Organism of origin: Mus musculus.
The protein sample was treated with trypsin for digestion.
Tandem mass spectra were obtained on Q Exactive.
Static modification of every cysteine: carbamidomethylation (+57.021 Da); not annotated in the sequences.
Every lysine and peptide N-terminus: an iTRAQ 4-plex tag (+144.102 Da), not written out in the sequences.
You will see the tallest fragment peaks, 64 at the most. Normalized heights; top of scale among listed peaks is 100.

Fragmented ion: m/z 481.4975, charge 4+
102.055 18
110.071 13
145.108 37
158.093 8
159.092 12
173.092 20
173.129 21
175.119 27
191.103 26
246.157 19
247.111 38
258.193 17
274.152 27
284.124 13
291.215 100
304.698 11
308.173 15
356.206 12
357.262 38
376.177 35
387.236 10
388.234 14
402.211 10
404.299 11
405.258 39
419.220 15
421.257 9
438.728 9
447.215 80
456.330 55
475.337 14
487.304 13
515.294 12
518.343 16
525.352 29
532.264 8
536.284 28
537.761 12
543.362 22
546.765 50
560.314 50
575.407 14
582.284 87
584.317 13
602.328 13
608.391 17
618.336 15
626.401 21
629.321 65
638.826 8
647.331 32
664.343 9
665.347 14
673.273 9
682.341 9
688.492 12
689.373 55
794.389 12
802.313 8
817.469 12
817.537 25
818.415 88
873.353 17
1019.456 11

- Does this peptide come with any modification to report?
  No modifications to list.

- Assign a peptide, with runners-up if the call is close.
  ACALSIAESCRPGDK
Posterior probability: 99%

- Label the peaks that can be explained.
  102.06  imm. E
145.11  tag ion
291.22  y1
376.18  b2
388.23  y2-H2O
419.22  a3
438.73  y6²⁺
447.22  b3
537.76  y8-H2O²⁺
546.77  y8²⁺
560.31  y4
582.28  y9²⁺
629.32  b5-H2O
638.83  y10²⁺
647.33  b5